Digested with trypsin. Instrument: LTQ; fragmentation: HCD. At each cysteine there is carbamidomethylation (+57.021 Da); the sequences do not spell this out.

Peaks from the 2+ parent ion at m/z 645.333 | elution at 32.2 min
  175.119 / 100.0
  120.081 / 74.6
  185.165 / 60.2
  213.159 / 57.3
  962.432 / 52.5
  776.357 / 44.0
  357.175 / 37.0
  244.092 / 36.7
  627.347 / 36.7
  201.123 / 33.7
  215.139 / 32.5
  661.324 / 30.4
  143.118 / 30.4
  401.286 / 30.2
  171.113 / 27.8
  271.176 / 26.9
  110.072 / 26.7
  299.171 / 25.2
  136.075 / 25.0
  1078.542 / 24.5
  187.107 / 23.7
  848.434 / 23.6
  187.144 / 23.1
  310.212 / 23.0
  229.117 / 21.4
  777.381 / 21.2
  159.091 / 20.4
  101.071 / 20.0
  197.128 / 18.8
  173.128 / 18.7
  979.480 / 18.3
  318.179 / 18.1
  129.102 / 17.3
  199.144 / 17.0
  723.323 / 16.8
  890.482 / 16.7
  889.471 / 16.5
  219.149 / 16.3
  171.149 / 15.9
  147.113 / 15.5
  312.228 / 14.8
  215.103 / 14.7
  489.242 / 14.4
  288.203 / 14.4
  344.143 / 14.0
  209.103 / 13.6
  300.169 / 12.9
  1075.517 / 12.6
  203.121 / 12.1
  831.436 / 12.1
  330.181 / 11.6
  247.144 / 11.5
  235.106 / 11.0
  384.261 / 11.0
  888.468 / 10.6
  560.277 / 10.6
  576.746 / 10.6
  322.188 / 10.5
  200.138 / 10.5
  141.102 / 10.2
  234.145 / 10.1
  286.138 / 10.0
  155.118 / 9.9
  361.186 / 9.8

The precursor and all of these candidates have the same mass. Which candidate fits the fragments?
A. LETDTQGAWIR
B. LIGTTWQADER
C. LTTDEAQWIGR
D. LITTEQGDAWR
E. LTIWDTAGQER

Candidate E: LTIWDTAGQER.

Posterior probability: 90%
Fragment ions: 175.119 -> y1, 489.242 -> y4, 560.277 -> y5, 661.324 -> y6, 776.357 -> y7, 962.432 -> y8, 1075.517 -> y9, 215.139 -> b2, 197.128 -> b2-H2O, 310.212 -> b3-H2O, 187.144 -> a2, 101.071 -> immonium Q, 159.091 -> immonium W
Probable co-eluting peptide: LVVMSATLEAEK, 2+, precursor 645.85. Ions: 147.113 -> y1, 213.159 -> b2, 312.228 -> b3, 848.434 -> y8, 979.480 -> y9, 1078.542 -> y10